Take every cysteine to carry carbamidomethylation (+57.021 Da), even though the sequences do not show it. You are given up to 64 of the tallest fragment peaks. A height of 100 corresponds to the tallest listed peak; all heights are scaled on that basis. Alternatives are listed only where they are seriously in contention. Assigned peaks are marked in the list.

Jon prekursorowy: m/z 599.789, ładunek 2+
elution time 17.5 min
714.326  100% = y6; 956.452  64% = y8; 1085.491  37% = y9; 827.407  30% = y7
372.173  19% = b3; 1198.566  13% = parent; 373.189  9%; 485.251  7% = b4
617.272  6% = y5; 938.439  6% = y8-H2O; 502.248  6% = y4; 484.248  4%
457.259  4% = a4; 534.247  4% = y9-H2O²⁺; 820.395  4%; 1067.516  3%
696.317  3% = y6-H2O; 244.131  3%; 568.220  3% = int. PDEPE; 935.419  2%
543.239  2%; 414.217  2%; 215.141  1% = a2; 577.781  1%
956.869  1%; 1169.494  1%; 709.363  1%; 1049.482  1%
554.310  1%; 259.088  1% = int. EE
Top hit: IEELPDEPEK
Certainty: confident
Elemental formula: C52H83N11O21
Intensity explained: 89%
Backbone bonds with an ion: 6 of 9
Protein match: Nascent polypeptide-associated complex subunit alpha (PDIGIT_LOCUS1399, A0A9W4XDZ3)
Organism: Periconia digitata
Precursor neutral mass: 1197.563 Da

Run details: The sample is from Periconia digitata. Experimental condition: strain: Y3 (CNCM I-4278); material: mycelium. Proteins were cut into peptides with trypsin. Run on timsTOF Pro.